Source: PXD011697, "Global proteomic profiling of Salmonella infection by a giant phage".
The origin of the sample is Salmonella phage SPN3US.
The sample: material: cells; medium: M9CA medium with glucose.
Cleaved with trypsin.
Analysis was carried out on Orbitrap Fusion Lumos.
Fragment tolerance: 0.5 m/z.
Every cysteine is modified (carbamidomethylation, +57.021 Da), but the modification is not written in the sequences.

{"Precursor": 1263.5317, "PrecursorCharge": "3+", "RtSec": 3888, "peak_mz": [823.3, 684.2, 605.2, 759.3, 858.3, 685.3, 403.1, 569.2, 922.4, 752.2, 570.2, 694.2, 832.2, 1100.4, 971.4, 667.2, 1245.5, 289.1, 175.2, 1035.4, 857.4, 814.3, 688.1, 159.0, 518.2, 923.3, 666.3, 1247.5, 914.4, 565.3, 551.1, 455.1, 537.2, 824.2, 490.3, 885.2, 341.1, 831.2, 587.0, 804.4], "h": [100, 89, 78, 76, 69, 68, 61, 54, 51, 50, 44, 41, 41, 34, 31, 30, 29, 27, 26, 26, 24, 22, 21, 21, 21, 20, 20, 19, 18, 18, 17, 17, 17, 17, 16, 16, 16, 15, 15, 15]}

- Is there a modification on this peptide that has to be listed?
  Yes. To report: oxidation on M28.

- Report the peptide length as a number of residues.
  Residues: 33.

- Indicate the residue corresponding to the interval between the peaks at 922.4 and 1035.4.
  The spacing comes out at 113.0. That corresponds to leucine or isoleucine (L/I), residue mass 113.1.

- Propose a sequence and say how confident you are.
  VVNDHEYGGEFWCQNSDVQGGSCQIVAM[Oxidation]SDNNR - 0.99

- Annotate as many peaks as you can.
  159.0 [imm. W], 175.2 [y1], 289.1 [y2], 403.1 [y3], 518.2 [y4], 537.2 [a5], 551.1 [b10^2], 565.3 [b5], 605.2 [y5], 666.3 [a6], 694.2 [b6], 752.2 [y6], 823.3 [y7], 824.2 [y7 isotope], 857.4 [b7], 914.4 [b8], 922.4 [y8], 923.3 [y8 isotope], 971.4 [b9], 1035.4 [y9], 1100.4 [b10], 1247.5 [b11]

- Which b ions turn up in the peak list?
  b5, b6, b7, b8, b9, b10 and b11.